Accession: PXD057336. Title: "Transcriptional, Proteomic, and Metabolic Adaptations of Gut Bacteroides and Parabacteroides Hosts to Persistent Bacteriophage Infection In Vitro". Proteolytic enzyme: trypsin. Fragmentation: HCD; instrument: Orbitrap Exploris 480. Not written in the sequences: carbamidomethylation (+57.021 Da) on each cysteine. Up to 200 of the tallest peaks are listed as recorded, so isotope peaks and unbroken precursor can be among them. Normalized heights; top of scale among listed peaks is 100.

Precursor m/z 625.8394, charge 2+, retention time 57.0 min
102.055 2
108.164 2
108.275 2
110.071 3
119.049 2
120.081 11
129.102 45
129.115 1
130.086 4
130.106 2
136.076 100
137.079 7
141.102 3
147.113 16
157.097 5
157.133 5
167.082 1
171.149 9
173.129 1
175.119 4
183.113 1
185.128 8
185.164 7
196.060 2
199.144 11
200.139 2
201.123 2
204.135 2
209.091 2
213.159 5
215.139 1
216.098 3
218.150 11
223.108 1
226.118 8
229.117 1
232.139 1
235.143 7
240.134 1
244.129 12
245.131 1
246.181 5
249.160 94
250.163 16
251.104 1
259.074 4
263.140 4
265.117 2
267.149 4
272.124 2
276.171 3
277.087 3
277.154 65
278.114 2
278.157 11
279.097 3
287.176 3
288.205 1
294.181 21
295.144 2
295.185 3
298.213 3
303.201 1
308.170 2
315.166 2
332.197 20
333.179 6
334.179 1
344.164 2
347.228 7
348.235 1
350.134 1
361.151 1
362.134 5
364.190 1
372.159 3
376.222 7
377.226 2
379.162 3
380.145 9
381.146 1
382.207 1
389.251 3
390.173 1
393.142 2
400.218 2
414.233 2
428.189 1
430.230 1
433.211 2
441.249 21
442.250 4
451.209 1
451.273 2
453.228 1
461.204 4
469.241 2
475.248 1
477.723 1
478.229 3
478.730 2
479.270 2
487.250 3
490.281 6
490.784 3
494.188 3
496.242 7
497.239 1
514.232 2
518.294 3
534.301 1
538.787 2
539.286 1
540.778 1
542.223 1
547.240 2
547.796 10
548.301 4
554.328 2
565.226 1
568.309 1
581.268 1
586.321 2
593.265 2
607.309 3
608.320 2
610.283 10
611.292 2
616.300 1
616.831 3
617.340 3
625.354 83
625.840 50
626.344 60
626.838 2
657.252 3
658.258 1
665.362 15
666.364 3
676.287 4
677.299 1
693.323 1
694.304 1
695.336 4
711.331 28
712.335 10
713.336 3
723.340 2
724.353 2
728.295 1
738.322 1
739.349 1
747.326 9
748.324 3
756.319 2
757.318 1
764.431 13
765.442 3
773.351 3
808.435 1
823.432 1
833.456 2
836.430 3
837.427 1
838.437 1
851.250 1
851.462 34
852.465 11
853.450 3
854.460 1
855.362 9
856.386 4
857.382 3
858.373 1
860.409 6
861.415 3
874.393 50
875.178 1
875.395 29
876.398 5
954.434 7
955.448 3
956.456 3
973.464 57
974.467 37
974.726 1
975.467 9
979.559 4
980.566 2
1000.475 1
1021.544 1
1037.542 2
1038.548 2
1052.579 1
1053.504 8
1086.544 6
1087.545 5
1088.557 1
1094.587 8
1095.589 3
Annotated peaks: y1 +R at 175.119; y2 +L at 288.205; y3 +T at 389.251; y4 +E at 518.294; y5 +F at 665.362; y6 +V at 764.431; y7 +S at 851.462; y8 +K at 979.559; y8++ at 490.281; y9 +D at 1094.587; y9++ at 547.796; b2 +GV at 157.097; b3 +D at 272.124; b4 +K at 400.218; b5 +S at 487.250; b5++ at 244.129; b6 +V at 586.321; b10++ at 538.787; y7-H2O at 833.456; b4-H2O at 382.207; b5-H2O at 469.241; b6-H2O at 568.309; a2 at 129.102; precursor-H2O++ at 616.831; precursor++ at 625.840; int SVF at 334.179; int VDKS at 430.230; E immonium at 102.055; F immonium at 120.081; R immonium at 129.115; a2 13C at 130.106; y8++ 13C at 490.784; y9++ 13C at 548.301; precursor++ 13C at 626.344; y5 13C at 666.364; y7 13C at 852.465; y8 13C at 980.566; y9 13C at 1095.589
Peptide candidates:
1. GVDKSVFETLR	high
Calculated monoisotopic mass: 1249.6667 Da; Error: -1.9 ppm; Share of listed intensity explained: 23%; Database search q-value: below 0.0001; Observed mass: 1249.664 Da; Stretches of unproven order: G1-V2
Likely also present: YLVYTNYDAK/2 at m/z 625.31, with y1 at 147.113; y2 at 218.150; b2 at 277.154; y3 at 333.179; b3 at 376.222; y4 at 496.242; b4 at 539.286; y5 at 610.283; y6 at 711.331; y7 at 874.393; y8 at 973.464; y9 at 1086.544